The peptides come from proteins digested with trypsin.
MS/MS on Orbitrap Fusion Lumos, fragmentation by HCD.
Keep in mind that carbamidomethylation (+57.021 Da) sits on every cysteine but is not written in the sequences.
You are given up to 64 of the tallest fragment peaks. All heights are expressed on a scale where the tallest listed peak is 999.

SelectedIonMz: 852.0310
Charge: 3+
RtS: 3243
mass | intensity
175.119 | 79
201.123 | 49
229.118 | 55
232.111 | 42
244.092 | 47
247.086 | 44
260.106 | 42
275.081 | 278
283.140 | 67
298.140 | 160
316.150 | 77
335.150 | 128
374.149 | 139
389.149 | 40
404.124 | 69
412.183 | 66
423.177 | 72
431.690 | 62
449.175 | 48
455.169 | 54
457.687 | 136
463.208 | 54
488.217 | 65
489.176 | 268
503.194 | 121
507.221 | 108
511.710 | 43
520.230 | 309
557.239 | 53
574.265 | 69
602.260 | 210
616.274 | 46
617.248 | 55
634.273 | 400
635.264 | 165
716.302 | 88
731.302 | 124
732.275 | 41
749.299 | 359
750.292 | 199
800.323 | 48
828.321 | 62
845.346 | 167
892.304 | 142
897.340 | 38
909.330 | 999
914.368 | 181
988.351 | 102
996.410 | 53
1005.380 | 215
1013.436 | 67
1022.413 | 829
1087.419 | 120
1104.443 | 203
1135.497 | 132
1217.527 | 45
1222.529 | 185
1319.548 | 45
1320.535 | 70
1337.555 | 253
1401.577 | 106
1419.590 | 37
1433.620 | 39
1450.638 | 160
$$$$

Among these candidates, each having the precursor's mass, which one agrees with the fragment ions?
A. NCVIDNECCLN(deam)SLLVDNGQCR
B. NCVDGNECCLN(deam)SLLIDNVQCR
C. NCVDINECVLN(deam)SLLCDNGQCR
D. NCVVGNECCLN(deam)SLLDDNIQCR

NCVDINECVLN(deam)SLLCDNGQCR, listed as C. A count of matched b and y ions gives 13 for A, 7 for B, 24 for C and 6 for D.

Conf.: 0.99
Assignments:
175.12	y1
201.12	internal SL
229.12	internal DI
232.11	internal CV-CO
244.09	internal NE
247.09	a2
260.11	internal CV
275.08	b2
298.14	internal LN(deam)S-H2O
316.15	internal LN(deam)S
335.15	y2
374.15	b3
389.15	internal ECV
404.12	internal NEC
455.17	y7(2+)
463.21	y3
488.22	internal CVDI
489.18	b4
503.19	internal NECV
511.71	y8(2+)
520.23	y4
574.27	a5
602.26	b5
617.25	y5-NH3
634.27	y5
716.30	b6
732.28	y6-NH3
749.30	y6
828.32	b7-NH3
845.35	b7
892.30	y7-NH3
909.33	y7
988.35	b8-NH3
1005.38	b8
1022.41	y8
1087.42	b9-NH3
1104.44	b9
1135.50	y9
1217.53	b10
1222.53	y10
1319.55	y11-H2O
1320.54	y11-NH3
1337.56	y11
1401.58	b12-H2O
1419.59	b12
1433.62	y12-NH3
1450.64	y12